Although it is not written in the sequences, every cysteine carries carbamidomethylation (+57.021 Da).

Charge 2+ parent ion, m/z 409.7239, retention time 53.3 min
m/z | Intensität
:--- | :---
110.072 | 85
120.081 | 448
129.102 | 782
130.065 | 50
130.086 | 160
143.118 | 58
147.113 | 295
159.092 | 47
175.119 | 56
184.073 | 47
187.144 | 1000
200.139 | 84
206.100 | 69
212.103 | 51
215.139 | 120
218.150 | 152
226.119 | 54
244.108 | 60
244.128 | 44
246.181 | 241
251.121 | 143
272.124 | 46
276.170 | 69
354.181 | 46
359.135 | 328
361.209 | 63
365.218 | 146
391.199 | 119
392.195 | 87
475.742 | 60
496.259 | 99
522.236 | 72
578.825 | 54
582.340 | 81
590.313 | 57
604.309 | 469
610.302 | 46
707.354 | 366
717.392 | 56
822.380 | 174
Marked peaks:
ion	m/z
y1+ +K	147.11
y2+ +V	246.18
y3+ +D	361.21
y5+ +GW	604.31
y6+ +L	717.39
b2+ +TL	215.14
y1-H2O+	129.10
y1-NH3+	130.09
a2+	187.14
int(GWD)	359.14
imm(W)	159.09
Call: TLGWDVK 0.98
Molecular formula: C38H59N9O11
Calculated mass: 817.4334 Da
Precursor error: -0.2 ppm
Intensity explained: 55%
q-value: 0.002
Protein: Predicted tubulin-tyrosine ligase (A0A0F7SIZ8)
Protein positions: 35-41
Organism: Phaffia rhodozyma
Observed mass: 817.433 Da
Likely also present: MFKDPNMFAK/3 at m/z 410.20, with y2+ 218.15, y3+ 365.22, y4+ 496.26, b4+ 522.24, y5+ 610.30, y6+ 707.35, y7+ 822.38

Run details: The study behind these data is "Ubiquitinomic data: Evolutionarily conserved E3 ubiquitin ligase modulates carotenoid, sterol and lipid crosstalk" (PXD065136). The sample was prepared from Phaffia rhodozyma. The study asks how the E3 ubiquitin ligase PTR1 regulates carotenoid, sterol and lipid metabolism in the astaxanthin-producing yeast Xanthophyllomyces dendrorhous. Ubiquitinated peptides from wild-type strain CBS 6938 cells were compared with those from a PTR1-disrupted mutant. Sample details: strain: CBS 6938; material: cells; time: 12 h culture; extract: K-ε-GG ubiquitin remnant peptide enrichment. Peptides were generated by digestion with trypsin. Fragmentation by HCD; spectra measured on Q Exactive HF-X.